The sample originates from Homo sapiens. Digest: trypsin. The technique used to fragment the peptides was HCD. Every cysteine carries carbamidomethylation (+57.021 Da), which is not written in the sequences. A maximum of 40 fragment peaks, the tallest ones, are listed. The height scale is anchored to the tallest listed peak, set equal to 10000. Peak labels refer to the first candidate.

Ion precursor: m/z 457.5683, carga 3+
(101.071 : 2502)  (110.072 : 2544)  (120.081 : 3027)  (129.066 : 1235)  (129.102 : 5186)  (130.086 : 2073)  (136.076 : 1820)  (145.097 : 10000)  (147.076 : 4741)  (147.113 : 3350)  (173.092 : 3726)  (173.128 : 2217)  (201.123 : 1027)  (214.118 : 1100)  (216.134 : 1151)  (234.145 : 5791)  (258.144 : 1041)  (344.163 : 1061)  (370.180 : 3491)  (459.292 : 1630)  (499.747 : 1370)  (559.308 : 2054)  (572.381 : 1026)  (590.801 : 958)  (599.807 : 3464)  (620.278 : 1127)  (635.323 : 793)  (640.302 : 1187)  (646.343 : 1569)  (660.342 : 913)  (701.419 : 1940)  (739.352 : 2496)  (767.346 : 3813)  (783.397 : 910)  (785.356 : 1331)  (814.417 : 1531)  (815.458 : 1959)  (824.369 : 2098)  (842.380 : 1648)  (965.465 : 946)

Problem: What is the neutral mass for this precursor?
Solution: First m/z − 1.00728, then × 3: 1369.683 Da.

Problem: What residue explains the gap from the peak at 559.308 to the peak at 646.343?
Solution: The separation is 87.035, consistent with serine (S) at residue mass 87.032.

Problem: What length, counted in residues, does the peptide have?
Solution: Length: 13 residues.

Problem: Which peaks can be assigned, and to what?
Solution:
* 147.113 = y1 +K
* 234.145 = y2 +S
* 559.308 = y5 +PLD
* 646.343 = y6 +S
* 783.397 = y7 +H
* 499.747 = y9^2+ +TN
* 599.807 = y11^2+ +SL
* 635.323 = y12^2+ +A
* 173.092 = b2 +TA
* 129.102 = y1-H2O
* 130.086 = y1-NH3
* 216.134 = y2-H2O
* 590.801 = y11-H2O^2+
* 145.097 = a2
* 173.128 = SL-CO internal
* 201.123 = SL internal
* 110.072 = imm. H

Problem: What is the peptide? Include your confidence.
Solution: TASLTNHSPLDSK [almost certain]

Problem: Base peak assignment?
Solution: That's a2 at m/z 145.097, in other words the first 2 residues (TA), charge 1+, minus CO.